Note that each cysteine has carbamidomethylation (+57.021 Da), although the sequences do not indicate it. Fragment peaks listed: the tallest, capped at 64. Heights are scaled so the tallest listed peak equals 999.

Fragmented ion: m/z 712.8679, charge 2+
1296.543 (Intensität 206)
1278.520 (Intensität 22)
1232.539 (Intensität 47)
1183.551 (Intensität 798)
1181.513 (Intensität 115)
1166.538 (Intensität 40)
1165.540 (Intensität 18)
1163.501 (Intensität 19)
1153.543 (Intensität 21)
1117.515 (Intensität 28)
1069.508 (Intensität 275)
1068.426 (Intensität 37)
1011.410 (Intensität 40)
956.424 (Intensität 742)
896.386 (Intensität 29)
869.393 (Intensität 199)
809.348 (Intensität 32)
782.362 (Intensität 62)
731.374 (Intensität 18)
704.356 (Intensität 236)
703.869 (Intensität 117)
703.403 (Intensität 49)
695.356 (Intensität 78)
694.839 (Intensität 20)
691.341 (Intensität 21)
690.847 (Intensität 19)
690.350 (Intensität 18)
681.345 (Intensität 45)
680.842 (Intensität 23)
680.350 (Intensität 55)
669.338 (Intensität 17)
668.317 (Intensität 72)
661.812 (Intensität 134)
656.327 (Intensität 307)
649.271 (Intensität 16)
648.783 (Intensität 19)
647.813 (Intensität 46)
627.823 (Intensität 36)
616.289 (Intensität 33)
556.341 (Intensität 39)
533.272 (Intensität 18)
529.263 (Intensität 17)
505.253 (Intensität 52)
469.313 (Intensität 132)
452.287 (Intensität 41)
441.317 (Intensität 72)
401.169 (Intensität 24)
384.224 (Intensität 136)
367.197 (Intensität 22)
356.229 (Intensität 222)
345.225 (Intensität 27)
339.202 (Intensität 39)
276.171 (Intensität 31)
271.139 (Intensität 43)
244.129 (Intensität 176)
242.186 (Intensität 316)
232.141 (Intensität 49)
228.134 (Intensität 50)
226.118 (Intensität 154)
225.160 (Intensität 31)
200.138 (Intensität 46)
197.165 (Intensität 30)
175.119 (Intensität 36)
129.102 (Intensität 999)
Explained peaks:
| m/z | ion |
|---|---|
| 175.12 | y1 +R |
| 232.14 | y2 +G |
| 345.23 | y3 +L |
| 505.25 | y4 +C |
| 668.32 | y5 +Y |
| 782.36 | y6 +N |
| 869.39 | y7 +S |
| 956.42 | y8 +S |
| 1069.51 | y9 +I |
| 1183.55 | y10 +N |
| 656.33 | y11^2+ +K |
| 242.19 | b2 +LK |
| 356.23 | b3 +N |
| 469.31 | b4 +I |
| 556.34 | b5 +S |
| 1165.54 | y10-18 |
| 647.81 | y11-17^2+ |
| 225.16 | b2-17 |
| 339.20 | b3-17 |
| 452.29 | b4-17 |
| 441.32 | a4 |
| 703.87 | prec-18^2+ |
| 704.36 | prec-17^2+ |
| 200.14 | internal NI-28 |
| 228.13 | internal NI |
Candidates: {"LKNISSNYCLGR": "very high"}
Formula: C60H101N19O19S; Calculated monoisotopic mass: 1423.7242 Da; Intensity explained: 58%; Neutral mass: 1423.721 Da; Order not fixed by the main ion series: none

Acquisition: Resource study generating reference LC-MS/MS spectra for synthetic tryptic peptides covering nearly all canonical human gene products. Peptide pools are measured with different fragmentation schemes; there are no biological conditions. Experimental condition: run type: standard. How were the ions fragmented? By HCD. Sample: chemically synthesised peptides.